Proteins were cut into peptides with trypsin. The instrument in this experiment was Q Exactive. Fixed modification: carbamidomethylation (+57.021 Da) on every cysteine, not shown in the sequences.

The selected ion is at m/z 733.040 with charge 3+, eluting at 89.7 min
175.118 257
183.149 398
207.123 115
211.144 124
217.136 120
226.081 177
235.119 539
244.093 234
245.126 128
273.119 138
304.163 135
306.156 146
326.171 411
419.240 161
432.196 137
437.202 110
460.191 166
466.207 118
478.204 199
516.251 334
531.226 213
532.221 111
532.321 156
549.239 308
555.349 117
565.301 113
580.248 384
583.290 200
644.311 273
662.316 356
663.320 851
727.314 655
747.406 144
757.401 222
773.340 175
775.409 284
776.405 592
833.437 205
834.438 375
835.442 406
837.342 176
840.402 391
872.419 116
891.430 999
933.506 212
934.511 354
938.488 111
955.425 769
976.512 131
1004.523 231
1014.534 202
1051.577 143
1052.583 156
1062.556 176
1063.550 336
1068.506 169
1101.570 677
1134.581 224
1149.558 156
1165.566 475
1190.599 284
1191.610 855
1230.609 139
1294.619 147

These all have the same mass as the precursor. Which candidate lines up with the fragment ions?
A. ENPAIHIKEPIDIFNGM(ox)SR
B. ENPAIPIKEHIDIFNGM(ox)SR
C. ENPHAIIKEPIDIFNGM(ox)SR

The answer is C, ENPHAIIKEPIDIFNGM(ox)SR.

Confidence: secure
Annotation:
175.118,y_1
226.081,b_2-H2O
244.093,b_2
245.126,y_2-NH3
306.156,PHA internal
326.171,PID internal
419.240,PHAI internal
460.191,b_4-H2O
466.207,y_4
478.204,b_4
516.251,y_5-CH4SO
531.226,b_5-H2O
532.221,b_5-NH3
532.321,PHAII internal
549.239,b_5
565.301,b_10++
580.248,y_5
583.290,y_10++
644.311,b_6-H2O
662.316,b_6
663.320,y_6-CH4SO
727.314,y_6
757.401,b_7-H2O
775.409,b_7
776.405,y_7-CH4SO
840.402,y_7
891.430,y_8-CH4SO
955.425,y_8
1014.534,b_9-H2O
1068.506,y_9
1101.570,y_10-CH4SO
1165.566,y_10
1230.609,y_11-CH4SO
1294.619,y_11